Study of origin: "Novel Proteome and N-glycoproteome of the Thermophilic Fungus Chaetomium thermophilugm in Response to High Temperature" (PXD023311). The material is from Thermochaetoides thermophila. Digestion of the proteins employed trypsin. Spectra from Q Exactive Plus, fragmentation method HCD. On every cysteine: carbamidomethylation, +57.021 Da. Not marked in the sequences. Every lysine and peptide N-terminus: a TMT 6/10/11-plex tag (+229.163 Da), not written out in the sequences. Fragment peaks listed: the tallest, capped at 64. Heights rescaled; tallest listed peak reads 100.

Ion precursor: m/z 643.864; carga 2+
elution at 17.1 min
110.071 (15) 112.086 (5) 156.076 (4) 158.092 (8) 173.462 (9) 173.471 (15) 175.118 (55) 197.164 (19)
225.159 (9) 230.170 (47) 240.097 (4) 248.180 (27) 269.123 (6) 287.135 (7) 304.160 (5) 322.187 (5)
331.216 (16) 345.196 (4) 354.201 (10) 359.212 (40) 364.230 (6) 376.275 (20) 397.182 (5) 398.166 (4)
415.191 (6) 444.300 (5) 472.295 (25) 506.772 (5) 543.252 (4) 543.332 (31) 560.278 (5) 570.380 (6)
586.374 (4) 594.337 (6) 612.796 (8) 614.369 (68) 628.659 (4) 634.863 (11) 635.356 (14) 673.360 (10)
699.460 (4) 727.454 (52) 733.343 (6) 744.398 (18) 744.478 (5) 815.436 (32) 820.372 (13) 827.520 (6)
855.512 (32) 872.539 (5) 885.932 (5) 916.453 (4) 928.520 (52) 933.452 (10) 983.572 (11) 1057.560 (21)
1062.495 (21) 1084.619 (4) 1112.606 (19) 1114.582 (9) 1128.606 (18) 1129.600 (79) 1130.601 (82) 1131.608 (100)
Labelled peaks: 175.118 = y1 +R, 304.160 = y2 +E, 560.278 = y4 +QQ, 673.360 = y5 +L, 744.398 = y6 +A, 815.436 = y7 +A, 928.520 = y8 +L, 359.212 = b1 +E, 472.295 = b2 +L, 543.332 = b3 +A, 614.369 = b4 +A, 727.454 = b5 +L, 855.512 = b6 +Q, 983.572 = b7 +Q, 1112.606 = b8 +E, 158.092 = y1-NH3, 287.135 = y2-NH3, 415.191 = y3-NH3, 543.252 = y4-NH3, 331.216 = a1, 444.300 = a2, 586.374 = a4, 699.460 = a5, 827.520 = a6, 1084.619 = a8, 634.863 = p-H2O 2+, 635.356 = p-NH3 2+, 112.086 = Imm-R-NH3, 230.170 = cleaved tag
Possible peptides:
1. ELAALQQER	0.99
Chemical formula: C52[13C]4H96N15[15N]O18 | Theoretical neutral mass: 1285.7193 Da | Matched intensity: 51% | Protein match: ATP dependent RNA helicase (Dob1)-like protein (CTHT_0001850, G0RZ64) | Residues: 639-647 | Organism: Chaetomium thermophilum | Measured neutral mass: 1285.713 Da | Order taken from the database: none